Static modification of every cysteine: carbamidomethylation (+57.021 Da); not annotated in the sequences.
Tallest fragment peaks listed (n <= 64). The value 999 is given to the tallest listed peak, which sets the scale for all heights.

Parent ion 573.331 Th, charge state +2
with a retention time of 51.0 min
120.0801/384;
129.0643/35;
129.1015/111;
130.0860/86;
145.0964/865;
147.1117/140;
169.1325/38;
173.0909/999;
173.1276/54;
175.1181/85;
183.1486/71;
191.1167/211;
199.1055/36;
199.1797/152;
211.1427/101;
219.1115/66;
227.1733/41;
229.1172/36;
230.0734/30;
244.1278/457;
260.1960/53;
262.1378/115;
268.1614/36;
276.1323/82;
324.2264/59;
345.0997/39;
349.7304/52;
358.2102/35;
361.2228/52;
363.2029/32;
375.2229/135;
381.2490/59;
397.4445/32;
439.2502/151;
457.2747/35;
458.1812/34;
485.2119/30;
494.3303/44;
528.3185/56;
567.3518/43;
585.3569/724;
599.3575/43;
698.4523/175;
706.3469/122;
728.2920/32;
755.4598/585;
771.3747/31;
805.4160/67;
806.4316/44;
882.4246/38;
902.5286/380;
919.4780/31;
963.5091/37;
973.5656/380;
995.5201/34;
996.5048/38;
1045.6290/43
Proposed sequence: TAAFGLPIIDK
Estimated probability: 99%
Other candidates: none close
Mods: none
Elemental formula: C54H88N12O15
Explained intensity: 81%
Bonds covered: 7 of 10
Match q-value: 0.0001
Observed mass: 1144.647 Da
Residues the ladder does not order: T1-A2, G5-L6, P7-I8
Peak assignments: 147.1117 y1, 262.1378 y2, 375.2229 y3, 585.3569 y5, 755.4598 y7, 902.5286 y8, 973.5656 y9, 173.0909 b2, 244.1278 b3, 129.1015 y1-H2O, 130.0860 y1-NH3, 567.3518 y5-H2O, 145.0964 a2, 183.1486 LP-CO internal, 191.1167 AF-CO internal, 199.1797 II-CO internal, 211.1427 LP internal, 219.1115 AF internal, 227.1733 II internal, 229.1172 ID internal, 268.1614 GLP internal, 276.1323 AFG internal, 324.2264 LPI internal, 381.2490 GLPI internal, 439.2502 PIID internal, 120.0801 Imm-F

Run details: Sample origin: Caenorhabditis elegans. Conditions of this sample: material: embryos; treatment: heat stress (26 °C); extract: GFP-Trap immunoprecipitation. Cleavage enzyme: trypsin. Acquisition details: instrument Orbitrap Exploris 480, fragmentation HCD.